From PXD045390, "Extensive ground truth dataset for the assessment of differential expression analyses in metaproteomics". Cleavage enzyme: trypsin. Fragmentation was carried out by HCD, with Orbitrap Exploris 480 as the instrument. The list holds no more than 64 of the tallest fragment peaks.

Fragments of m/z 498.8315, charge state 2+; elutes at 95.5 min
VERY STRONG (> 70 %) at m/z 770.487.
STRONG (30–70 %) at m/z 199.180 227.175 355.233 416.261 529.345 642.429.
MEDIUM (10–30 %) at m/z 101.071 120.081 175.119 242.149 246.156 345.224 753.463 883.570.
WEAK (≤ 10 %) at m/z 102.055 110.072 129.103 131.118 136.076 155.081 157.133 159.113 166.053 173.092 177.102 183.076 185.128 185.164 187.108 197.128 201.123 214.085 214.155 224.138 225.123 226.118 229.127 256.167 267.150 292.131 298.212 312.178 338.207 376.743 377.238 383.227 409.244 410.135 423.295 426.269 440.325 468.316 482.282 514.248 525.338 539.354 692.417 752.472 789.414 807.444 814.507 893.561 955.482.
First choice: ILQLLAVAR
Estimated probability: 99%
Alternatives: none found
Modified residues: none
Formula: C46H85N13O11
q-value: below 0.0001
Residues the ladder does not order: none
Explained peaks: 101.071 Imm-Q; 157.133 LA-CO internal; 175.119 y1; 185.128 LA internal; 199.180 a2; 214.155 LQ-CO internal; 227.175 b2; 229.127 y2-NH3; 242.149 LQ internal; 246.156 y2; 298.212 LLA internal; 338.207 b3-NH3; 345.224 y3; 355.233 b3; 377.238 y7-NH3^2+; 416.261 y4; 426.269 QLLA internal; 440.325 a4; 468.316 b4; 529.345 y5; 642.429 y6; 753.463 y7-NH3; 770.487 y7; 883.570 y8